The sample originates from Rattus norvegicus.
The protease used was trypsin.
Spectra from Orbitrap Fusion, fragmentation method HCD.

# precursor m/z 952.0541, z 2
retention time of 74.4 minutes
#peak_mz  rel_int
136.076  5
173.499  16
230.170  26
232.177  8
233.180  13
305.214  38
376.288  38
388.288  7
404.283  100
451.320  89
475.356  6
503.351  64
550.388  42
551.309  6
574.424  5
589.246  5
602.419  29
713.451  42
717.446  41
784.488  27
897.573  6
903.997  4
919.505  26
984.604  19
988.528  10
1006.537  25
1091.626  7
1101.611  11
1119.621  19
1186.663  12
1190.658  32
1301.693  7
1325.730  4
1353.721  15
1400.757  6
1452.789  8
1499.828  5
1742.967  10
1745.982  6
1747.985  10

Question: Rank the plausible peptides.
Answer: (tmtpro)-VVVDSDSLAYVK(tmtpro)
Assignment confidence: 99%
Not ruled out: none

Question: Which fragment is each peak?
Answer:
Imm-Y: 136.076
whole tag: 305.214
a1: 376.288
b1: 404.283
y1: 451.320
a2: 475.356
b2: 503.351
y2: 550.388
a3: 574.424
b3: 602.419
y3: 713.451
b4: 717.446
y4: 784.488
y5: 897.573
b6: 919.505
y6: 984.604
b7-H2O: 988.528
b7: 1006.537
a8: 1091.626
b8-H2O: 1101.611
b8: 1119.621
y8: 1186.663
b9: 1190.658
y9: 1301.693
a10: 1325.730
b10: 1353.721
y10: 1400.757
b11: 1452.789
y11: 1499.828

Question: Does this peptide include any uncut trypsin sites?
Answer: Count: 0.